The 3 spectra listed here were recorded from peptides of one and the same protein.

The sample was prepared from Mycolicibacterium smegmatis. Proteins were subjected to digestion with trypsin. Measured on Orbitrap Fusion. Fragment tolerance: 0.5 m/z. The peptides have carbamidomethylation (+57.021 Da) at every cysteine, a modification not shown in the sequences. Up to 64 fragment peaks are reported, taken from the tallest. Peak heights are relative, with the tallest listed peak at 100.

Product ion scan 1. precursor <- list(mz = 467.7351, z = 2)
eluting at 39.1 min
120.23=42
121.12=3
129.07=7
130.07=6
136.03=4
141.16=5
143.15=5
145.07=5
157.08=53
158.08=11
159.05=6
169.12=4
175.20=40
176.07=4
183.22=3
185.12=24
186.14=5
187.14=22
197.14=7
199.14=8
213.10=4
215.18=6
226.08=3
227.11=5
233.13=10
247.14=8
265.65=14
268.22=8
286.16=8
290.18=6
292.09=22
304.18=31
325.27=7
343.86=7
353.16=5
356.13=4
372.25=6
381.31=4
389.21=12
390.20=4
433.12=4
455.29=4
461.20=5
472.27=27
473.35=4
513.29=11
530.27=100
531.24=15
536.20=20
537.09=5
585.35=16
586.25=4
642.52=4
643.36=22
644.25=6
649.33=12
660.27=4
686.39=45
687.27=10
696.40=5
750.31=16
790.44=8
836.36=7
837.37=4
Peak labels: [(120.23, "immonium F"), (145.07, "b2"), (157.08, "y1-H2O"), (175.20, "y1"), (265.65, "y4++"), (286.16, "y2-H2O"), (292.09, "b3"), (304.18, "y2"), (433.12, "y3"), (513.29, "y4-NH3"), (530.27, "y4"), (531.24, "y4 iso1"), (643.36, "y5"), (644.25, "y5 iso1"), (790.44, "y6")]
Likeliest peptide: SGFLPEER
Estimated confidence: near certain
Alternative assignments: none

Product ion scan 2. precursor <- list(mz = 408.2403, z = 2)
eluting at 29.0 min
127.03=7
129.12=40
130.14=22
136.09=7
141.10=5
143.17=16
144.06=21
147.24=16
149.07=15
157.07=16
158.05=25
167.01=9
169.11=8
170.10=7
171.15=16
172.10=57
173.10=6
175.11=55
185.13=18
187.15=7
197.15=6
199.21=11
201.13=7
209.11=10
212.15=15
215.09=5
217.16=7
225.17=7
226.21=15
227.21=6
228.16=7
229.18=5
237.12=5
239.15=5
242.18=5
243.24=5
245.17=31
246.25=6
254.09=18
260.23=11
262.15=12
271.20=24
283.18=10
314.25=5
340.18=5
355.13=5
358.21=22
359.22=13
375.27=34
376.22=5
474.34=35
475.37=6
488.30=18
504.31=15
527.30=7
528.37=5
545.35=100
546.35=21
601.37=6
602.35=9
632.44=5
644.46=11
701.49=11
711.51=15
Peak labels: [(144.06, "a2"), (157.07, "y1-H2O"), (172.10, "b2"), (175.11, "y1"), (243.24, "a3"), (245.17, "y2-NH3"), (254.09, "b3-NH3"), (262.15, "y2"), (271.20, "b3"), (358.21, "y3-NH3"), (375.27, "y3"), (376.22, "y3 iso1"), (474.34, "y4"), (475.37, "y4 iso1"), (527.30, "y5-H2O"), (545.35, "y5"), (546.35, "y5 iso1"), (644.46, "y6"), (701.49, "y7")]
Likeliest peptide: NGVAVLSR
Estimated confidence: near certain
Alternative assignments: none

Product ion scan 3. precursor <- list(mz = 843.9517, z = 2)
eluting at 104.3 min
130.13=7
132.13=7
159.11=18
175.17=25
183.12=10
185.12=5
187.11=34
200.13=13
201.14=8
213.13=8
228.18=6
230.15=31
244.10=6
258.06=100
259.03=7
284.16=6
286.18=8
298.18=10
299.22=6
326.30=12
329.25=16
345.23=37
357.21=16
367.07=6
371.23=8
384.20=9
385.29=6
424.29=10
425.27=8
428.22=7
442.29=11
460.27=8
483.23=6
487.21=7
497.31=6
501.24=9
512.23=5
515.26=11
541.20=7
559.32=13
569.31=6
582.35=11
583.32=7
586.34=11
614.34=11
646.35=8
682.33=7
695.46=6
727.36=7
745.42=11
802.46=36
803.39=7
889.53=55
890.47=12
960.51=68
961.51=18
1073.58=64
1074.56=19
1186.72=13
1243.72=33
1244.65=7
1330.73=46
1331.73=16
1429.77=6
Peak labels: [(159.11, "immonium W"), (175.17, "y1"), (230.15, "a2"), (258.06, "b2"), (329.25, "a3"), (345.23, "y3"), (357.21, "b3"), (442.29, "y4-H2O"), (460.27, "y4"), (483.23, "b5-H2O"), (501.24, "b5"), (559.32, "y5"), (586.34, "a6"), (614.34, "b6"), (745.42, "y6"), (802.46, "y7"), (803.39, "y7 iso1"), (889.53, "y8"), (890.47, "y8 iso1"), (960.51, "y9"), (961.51, "y9 iso1"), (1073.58, "y10"), (1074.56, "y10 iso1"), (1186.72, "y11"), (1243.72, "y12"), (1244.65, "y12 iso1"), (1330.73, "y13"), (1331.73, "y13 iso1"), (1429.77, "y14")]
Likeliest peptide: AWVSGLLASGWVDAVR
Estimated confidence: near certain
Alternative assignments: none

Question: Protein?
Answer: Exodeoxyribonuclease III Xth (MSMEI_1617, I7G647).

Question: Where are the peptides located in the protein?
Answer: NGVAVLSR (80-87), SGFLPEER (182-189), AWVSGLLASGWVDAVR (190-205).

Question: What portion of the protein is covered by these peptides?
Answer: Coverage: 32 of 273 residues, 12%.